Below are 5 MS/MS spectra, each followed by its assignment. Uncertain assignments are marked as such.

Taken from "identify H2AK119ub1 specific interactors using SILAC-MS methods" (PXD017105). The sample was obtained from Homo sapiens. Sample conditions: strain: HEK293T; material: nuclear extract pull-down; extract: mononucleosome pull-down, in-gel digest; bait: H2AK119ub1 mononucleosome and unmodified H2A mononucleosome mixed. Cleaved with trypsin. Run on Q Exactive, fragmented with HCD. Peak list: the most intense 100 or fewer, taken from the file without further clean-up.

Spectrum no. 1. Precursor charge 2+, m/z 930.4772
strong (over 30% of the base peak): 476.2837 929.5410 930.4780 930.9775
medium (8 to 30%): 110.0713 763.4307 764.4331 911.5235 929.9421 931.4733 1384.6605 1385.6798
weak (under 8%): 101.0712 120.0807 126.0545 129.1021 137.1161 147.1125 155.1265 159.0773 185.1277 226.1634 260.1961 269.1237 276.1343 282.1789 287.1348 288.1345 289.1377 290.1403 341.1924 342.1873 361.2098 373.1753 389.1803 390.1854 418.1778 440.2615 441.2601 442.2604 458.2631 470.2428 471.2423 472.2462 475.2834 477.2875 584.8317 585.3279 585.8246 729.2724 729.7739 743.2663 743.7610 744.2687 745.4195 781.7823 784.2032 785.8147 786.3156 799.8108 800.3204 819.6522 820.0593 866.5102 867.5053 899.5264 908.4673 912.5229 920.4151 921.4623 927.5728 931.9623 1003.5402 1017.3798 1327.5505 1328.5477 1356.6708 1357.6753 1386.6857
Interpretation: AGFVSGGDR[+10.0083]PLTSEPPPR[+10.0083] (tentative)
Ions assigned: 930.4780 -> prec^2; 930.9775 -> prec^2+i; 476.2837 -> y4; 931.4733 -> prec^2+2i; 1384.6605 -> b14; 585.3279 -> y10^2; 101.0712 -> a2; 1356.6708 -> a14; 921.4623 -> prec-18^2; 477.2875 -> y4+i; 1003.5402 -> y9; 120.0807 -> imm(F); 1357.6753 -> a14+i; 585.8246 -> y10^2+i; 276.1343 -> b3; 282.1789 -> y2; 185.1277 -> y1

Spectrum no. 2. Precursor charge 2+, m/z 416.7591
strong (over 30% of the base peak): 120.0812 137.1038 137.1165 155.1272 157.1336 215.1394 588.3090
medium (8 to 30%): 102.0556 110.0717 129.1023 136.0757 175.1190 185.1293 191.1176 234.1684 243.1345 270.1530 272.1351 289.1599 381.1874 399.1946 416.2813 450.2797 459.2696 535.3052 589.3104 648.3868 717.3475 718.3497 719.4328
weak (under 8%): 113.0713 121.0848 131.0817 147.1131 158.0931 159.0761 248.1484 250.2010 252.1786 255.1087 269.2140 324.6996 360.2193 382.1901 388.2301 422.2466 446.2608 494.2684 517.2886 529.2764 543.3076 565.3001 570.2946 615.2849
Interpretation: LALK[+8.0142]EDK[+8.0142] (confident)
Ions assigned: 137.1165 -> y1-18; 155.1272 -> y1; 157.1336 -> a2; 185.1293 -> b2; 381.1874 -> y3-18; 399.1946 -> y3; 719.4328 -> y6; 648.3868 -> y5; 535.3052 -> y4; 102.0556 -> imm(E); 270.1530 -> y2; 450.2797 -> internal ALK[+8.0142]E; 517.2886 -> y4-18; 494.2684 -> internal LK[+8.0142]ED; 360.2193 -> y6^2; 324.6996 -> y5^2; 382.1901 -> y3-18+i

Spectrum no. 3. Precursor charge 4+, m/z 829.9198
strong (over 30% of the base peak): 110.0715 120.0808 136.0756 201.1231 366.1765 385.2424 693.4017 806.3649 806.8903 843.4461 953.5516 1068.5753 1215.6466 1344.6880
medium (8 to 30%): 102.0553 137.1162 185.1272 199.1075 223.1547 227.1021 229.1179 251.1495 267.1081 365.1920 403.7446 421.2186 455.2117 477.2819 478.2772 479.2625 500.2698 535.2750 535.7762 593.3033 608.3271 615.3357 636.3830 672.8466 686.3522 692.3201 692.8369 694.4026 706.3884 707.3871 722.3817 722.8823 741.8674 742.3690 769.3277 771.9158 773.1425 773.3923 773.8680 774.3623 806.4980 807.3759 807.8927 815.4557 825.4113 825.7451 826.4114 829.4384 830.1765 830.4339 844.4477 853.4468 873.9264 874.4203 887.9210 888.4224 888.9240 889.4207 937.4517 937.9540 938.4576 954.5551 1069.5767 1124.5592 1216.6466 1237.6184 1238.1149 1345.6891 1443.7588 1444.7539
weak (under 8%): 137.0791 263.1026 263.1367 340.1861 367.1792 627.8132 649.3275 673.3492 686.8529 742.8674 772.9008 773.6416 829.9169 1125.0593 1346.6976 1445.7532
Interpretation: VEHINLHPELDGQEYVVEFDFLGK[+8.0142]DSIR[+10.0083] (confident)
Ions assigned: 136.0756 -> imm(Y); 110.0715 -> imm(H); 693.4017 -> y6; 120.0808 -> imm(F); 366.1765 -> b3; 385.2424 -> y3; 1068.5753 -> y9; 1215.6466 -> y10; 201.1231 -> a2; 1344.6880 -> y11; 953.5516 -> y8; 843.4461 -> b7; 888.4224 -> b15^2+i; 887.9210 -> b15^2; 229.1179 -> b2; 185.1272 -> y1; 102.0553 -> imm(E); 1443.7588 -> y12; 227.1021 -> internal PE; 706.3884 -> b6; 741.8674 -> b13^2; 1345.6891 -> y11+i; 500.2698 -> y4; 742.3690 -> b13^2+i; 477.2819 -> y8^2; 1216.6466 -> y10+i; 937.9540 -> b16^2+i; 1069.5767 -> y9+i; 535.2750 -> b9^2; 722.3817 -> y12^2; 888.9240 -> b15^2+2i; 844.4477 -> b7+i; 1444.7539 -> y12+i; 694.4026 -> y6+i; 937.4517 -> b16^2; 608.3271 -> y10^2; 199.1075 -> internal PE-28; 825.4113 -> y21^3; 478.2772 -> internal HINL; 479.2625 -> b4; 825.7451 -> y21^3+i; 954.5551 -> y8+i; 815.4557 -> a7; 1237.6184 -> y21^2; 938.4576 -> b16^2+2i; 455.2117 -> internal PELD; 223.1547 -> internal HI-28; 722.8823 -> y12^2+i; 593.3033 -> b5; 672.8466 -> y11^2; 535.7762 -> b9^2+i; 251.1495 -> internal HI; 267.1081 -> internal EH; 365.1920 -> internal HIN; 1238.1149 -> y21^2+i; 707.3871 -> b6+i; 403.7446 -> y7^2; 636.3830 -> y5; 771.9158 -> y13^2; 853.4468 -> y14^2; 889.4207 -> b15^2+3i; 1124.5592 -> y19^2; 340.1861 -> internal PEL; 1445.7532 -> y12+2i; 1346.6976 -> y11+2i; 673.3492 -> y11^2+i; 1125.0593 -> y19^2+i; 263.1026 -> internal FD; 137.0791 -> imm(Y)+i; 263.1367 -> internal YV; 829.9169 -> prec^4; 742.8674 -> b13^2+2i; 367.1792 -> b3+i; 649.3275 -> b11^2

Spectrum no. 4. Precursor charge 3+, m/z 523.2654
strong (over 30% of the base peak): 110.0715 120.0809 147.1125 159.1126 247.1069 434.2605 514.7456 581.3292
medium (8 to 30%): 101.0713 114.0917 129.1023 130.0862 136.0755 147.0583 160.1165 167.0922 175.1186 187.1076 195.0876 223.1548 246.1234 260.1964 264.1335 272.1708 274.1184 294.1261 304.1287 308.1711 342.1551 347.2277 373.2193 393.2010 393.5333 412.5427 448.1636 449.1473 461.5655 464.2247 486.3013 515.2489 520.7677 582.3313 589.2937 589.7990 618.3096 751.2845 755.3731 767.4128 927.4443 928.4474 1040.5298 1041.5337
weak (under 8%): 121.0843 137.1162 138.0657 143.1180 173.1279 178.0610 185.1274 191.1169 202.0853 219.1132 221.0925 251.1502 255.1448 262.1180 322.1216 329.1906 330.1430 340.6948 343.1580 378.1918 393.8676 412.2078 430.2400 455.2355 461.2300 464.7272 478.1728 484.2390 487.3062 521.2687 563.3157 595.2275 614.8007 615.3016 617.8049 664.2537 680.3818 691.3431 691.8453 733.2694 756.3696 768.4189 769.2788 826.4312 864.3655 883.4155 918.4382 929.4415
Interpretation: SVFGHIC[+57.0215]SH[+57.0215]LTPR (leaning)
Ions assigned: 159.1126 -> a2; 120.0809 -> imm(F); 110.0715 -> imm(H); 927.4443 -> y7; 342.1551 -> internal FGH; 928.4474 -> y7+i; 187.1076 -> b2; 1040.5298 -> y8; 486.3013 -> y4; 520.7677 -> y8^2; 1041.5337 -> y8+i; 373.2193 -> y3; 767.4128 -> y6; 464.2247 -> y7^2; 272.1708 -> y2; 589.2937 -> y9^2; 589.7990 -> y9^2+i; 160.1165 -> a2+i; 308.1711 -> internal GHI; 412.5427 -> y10^3+i; 175.1186 -> y1; 461.5655 -> y11^3+i; 618.3096 -> y10^2+i; 617.8049 -> y10^2; 521.2687 -> y8^2+i; 691.8453 -> y11^2+i; 691.3431 -> y11^2; 121.0843 -> imm(F)+i; 464.7272 -> y7^2+i; 412.2078 -> y10^3; 461.2300 -> y11^3; 680.3818 -> y5; 768.4189 -> y6+i; 340.6948 -> y5^2; 255.1448 -> y2-17; 343.1580 -> internal FGH+i; 487.3062 -> y4+i; 455.2355 -> internal FGHI

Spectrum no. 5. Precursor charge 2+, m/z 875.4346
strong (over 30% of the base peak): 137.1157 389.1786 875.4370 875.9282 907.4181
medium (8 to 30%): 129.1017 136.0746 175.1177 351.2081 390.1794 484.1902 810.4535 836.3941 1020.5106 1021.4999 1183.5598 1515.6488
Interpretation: K[+8.0142]VDSEYIATVC[+57.0215]GSFR[+10.0083] (fairly confident)
Ions assigned: 907.4181 -> y8; 1183.5598 -> y10; 1020.5106 -> y9; 836.3941 -> y7; 351.2081 -> b3; 136.0746 -> imm(Y)